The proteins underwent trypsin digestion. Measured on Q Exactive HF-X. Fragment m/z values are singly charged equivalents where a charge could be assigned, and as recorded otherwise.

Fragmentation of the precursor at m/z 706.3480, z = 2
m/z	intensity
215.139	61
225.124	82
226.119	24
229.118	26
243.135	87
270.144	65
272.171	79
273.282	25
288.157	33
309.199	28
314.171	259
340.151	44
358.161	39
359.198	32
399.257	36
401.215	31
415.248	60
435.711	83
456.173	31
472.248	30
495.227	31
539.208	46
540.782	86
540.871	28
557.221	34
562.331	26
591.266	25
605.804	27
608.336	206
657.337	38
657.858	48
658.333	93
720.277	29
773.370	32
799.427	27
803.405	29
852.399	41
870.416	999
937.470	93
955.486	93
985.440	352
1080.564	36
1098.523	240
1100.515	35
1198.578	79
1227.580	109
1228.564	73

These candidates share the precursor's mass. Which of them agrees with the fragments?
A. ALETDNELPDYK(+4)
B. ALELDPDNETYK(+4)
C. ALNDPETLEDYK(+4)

Candidate B. Tally of matched b and y ions: 3 for A, 8 for B and 2 for C.

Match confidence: high
Peak assignments: 870.416 is y7; 985.440 is y8; 314.171 is b3; 1227.580 is y10; 658.333 is y5; 243.135 is internal LE; 435.711 is y7++; 225.124 is internal LE-H2O; 1228.564 is y10 iso1; 215.139 is internal LE-CO; 415.248 is y3; 340.151 is internal ELD-H2O; 852.399 is y7-H2O; 358.161 is internal ELD; 557.221 is internal PDNET; 773.370 is y6; 456.173 is internal PDNE; 720.277 is internal PDNETY; 229.118 is internal LD